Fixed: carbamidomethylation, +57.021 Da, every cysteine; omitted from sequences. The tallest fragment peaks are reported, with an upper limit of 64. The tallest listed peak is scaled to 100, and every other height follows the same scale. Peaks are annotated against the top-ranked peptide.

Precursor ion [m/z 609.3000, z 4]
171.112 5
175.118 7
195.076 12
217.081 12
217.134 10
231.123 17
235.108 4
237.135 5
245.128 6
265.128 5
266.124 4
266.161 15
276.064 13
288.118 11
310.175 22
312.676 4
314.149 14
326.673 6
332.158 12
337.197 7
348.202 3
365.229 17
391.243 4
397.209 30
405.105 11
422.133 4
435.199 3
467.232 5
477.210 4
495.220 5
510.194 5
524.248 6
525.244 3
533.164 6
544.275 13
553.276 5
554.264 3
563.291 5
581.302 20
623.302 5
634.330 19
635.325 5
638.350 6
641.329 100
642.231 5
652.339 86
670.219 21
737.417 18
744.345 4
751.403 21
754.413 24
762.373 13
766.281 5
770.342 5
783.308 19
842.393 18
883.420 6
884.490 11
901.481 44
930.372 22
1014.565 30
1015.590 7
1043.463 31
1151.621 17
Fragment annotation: 310.175 -> y2; 397.209 -> y3; 544.275 -> y4; 641.329 -> y5; 754.413 -> y6; 901.481 -> y7; 1014.565 -> y8; 1151.621 -> y9; 762.373 -> y12^2; 842.393 -> y13^2; 266.161 -> b2; 365.229 -> b3; 581.302 -> b5; 652.339 -> b6; 326.673 -> b6^2; 751.403 -> b7; 883.420 -> y14-NH3^2; 348.202 -> b3-NH3; 563.291 -> b5-H2O; 634.330 -> b6-H2O; 171.112 -> AV internal; 217.081 -> SE internal; 217.134 -> PF-CO internal; 235.108 -> FS internal; 237.135 -> HV internal; 245.128 -> PF internal; 266.124 -> QH internal; 276.064 -> CD internal; 288.118 -> SEA internal; 314.149 -> PFS-H2O internal; 332.158 -> PFS internal; 405.105 -> CDE internal; 495.220 -> PFSY internal; 510.194 -> DEQH internal; 533.164 -> CDEQ internal
Proposed peptides:
  KHVSEAVCDEQHLFLPFSYK: 99%
Mods: only the fixed ones | Elemental formula: C111H164N28O32S | Monoisotopic mass: 2433.1787 Da | Error: -3.2 ppm | Explained intensity: 71% | Cleavages seen: 14 of 19 | Order not fixed by the main ion series: K1-H2, S4-E5, D9-Q11, Y19-K20

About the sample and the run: Cleaved with trypsin. The mass spectrometer was Q Exactive Plus.